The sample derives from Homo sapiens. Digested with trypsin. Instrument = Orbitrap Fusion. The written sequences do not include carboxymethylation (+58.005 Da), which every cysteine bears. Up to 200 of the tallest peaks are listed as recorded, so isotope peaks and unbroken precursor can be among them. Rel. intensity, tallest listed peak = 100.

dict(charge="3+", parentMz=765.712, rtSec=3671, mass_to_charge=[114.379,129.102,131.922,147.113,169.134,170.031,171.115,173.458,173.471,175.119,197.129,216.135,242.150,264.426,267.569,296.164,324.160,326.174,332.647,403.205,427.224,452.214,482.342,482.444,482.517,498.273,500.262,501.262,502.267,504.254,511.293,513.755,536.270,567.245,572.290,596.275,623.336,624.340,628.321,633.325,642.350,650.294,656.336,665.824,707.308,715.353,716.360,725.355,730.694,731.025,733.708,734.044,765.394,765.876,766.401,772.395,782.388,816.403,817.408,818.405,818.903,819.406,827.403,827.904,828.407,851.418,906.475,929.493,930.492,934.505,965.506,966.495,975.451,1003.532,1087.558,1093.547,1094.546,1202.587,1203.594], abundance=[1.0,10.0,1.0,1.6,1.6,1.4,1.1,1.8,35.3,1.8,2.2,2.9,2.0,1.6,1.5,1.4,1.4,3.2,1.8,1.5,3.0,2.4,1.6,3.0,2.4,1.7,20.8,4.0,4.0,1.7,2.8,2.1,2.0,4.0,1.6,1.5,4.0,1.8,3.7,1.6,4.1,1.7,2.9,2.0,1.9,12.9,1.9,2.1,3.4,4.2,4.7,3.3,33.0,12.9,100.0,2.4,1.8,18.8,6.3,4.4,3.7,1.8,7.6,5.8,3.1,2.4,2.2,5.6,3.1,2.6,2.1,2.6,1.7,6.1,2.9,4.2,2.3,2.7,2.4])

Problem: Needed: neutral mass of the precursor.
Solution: With 1.00728 as the proton mass, (m/z − 1.00728) × 3 = 2294.114 Da.

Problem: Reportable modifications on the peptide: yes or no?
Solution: Yes - deamidation on N11.

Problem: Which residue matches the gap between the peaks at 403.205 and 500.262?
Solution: Subtraction gives 97.057, which matches the residue mass of proline (P) (97.053).

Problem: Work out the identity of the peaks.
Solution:
- 175.12: y1
- 403.21: y3
- 500.26: y4
- 628.32: y5
- 715.35: y6
- 816.40: y7
- 929.49: y8
- 1087.56: y10
- 1202.59: y11
- 665.82: y12 2+
- 827.40: y15 2+
- 216.14: b2
- 642.35: b6
- 965.51: b9
- 1093.55: b10
- 296.16: b3-NH3
- 596.28: b11-NH3 2+
- 782.39: b15-NH3 2+
- 169.13: int(PV-CO)
- 197.13: int(PV)
- 324.16: int(PPE)
- 326.17: int(PVE)
- 427.22: int(PVET)
- 452.21: int(PPEQ)
- 567.25: int(PPEQN[+0.9840])
- 501.26: y4 13C
- 716.36: y6 13C
- 817.41: y7 13C
- 818.41: y7 13C2
- 819.41: y7 13C3
- 827.90: y15 2+ 13C
- 828.41: y15 2+ 13C2
- 930.49: y8 13C
- 1094.55: b10 13C
- 1203.59: y11 13C

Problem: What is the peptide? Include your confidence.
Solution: SKPVETPPEQN[+0.9840]GTLTSQPNNR
Confidence: almost certain

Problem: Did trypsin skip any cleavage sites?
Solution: None.

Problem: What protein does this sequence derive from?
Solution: Synaptosomal-associated protein 29 (SNAP29, O95721), residues 125 to 145.